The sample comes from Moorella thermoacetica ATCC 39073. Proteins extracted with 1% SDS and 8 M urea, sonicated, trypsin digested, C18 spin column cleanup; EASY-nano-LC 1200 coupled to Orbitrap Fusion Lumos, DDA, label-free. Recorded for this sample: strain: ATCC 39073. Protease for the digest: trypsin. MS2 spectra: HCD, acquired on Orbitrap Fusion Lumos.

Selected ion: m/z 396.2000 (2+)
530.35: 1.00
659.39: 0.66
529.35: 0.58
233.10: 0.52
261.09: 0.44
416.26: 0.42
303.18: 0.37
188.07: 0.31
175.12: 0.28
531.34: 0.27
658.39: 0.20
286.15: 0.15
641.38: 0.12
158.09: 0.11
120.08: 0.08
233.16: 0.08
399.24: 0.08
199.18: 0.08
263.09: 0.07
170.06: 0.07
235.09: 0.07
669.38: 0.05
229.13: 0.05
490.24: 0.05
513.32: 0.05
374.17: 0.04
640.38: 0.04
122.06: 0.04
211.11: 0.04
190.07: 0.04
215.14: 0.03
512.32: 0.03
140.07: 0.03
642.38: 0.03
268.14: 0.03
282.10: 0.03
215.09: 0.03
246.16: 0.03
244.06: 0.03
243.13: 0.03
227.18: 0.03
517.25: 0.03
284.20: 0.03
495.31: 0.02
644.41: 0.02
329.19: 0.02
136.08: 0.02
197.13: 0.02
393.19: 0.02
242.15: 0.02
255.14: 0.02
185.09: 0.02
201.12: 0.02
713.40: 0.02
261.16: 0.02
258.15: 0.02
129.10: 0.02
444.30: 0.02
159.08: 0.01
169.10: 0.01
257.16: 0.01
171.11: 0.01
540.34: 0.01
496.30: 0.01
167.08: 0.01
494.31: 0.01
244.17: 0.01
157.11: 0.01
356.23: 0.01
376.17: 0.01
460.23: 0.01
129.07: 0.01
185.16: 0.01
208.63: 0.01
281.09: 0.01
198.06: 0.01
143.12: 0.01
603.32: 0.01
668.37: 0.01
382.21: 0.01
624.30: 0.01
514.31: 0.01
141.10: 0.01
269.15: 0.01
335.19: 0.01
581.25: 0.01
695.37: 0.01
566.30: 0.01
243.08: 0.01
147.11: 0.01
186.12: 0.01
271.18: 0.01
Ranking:
* MGISMPR (85%)
* something else (15%)
Modifications: none | Chemical formula: C32H58N10O9S2 | Share of listed intensity explained: 6% | Bond coverage: 3 of 6 | Neutral mass: 790.385 Da | Residues whose order the peaks leave open: M1-G2, S4-P6
Annotation:
175.12: y1
490.24: y4
603.32: y5
157.11: y1-H2O
158.09: y1-NH3
255.14: y2-NH3
Apparently also in the isolation window: MELLGAR (2+, m/z 395.22): y2 246.16, b2 261.09, y3 303.18, b3 374.17, y4 416.26, y5 529.35, y6 658.39